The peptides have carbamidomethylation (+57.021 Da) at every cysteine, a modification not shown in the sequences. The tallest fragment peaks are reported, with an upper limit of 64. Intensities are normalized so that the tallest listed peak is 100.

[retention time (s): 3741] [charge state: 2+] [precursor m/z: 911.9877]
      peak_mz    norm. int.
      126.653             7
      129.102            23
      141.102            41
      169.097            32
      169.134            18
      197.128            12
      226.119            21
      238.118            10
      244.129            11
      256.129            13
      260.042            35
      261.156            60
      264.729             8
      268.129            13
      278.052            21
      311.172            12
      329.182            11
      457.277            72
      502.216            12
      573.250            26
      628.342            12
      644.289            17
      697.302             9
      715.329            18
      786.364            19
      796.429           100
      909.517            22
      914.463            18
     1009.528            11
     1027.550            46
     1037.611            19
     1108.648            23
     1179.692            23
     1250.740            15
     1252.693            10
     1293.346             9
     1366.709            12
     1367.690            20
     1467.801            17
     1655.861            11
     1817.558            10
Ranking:
  APSTTDAAAKLPAGNPVNK (confidence 0.99)
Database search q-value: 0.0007
Protein match: Ribosomal protein L14, putative (LtaPh_3437500, A0A640KRQ9)
Location: 10-28
Precursor neutral mass: 1821.961 Da
Stretches of unproven order: A1-P2, T4-D6, P12-A13, G14-N15, P16-V17, N18-K19
Ion assignments:
  796.43 y8
  457.28 y4
  261.16 y2
  1027.55 b11
  141.10 a2
  169.10 b2
  573.25 b6
  1108.65 y11
  129.10 y1-H2O
  1179.69 y12
  909.52 y9
  226.12 int. PAG
  1037.61 y10
  786.36 b9
  715.33 b8
  169.13 int. PV-CO
  914.46 b10
  644.29 b7
  256.13 b3
  628.34 y6
  502.22 int. PSTTD
  1366.71 b15
  197.13 int. PV
  311.17 int. NPV
  244.13 y2-NH3
  1009.53 b11-H2O
  238.12 b3-H2O

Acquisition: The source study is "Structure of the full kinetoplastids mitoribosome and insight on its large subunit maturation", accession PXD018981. The study's record names Leishmania tarentolae and Trypanosoma cruzi cruzi. Digestion: trypsin. MS/MS on Q Exactive, fragmentation by HCD.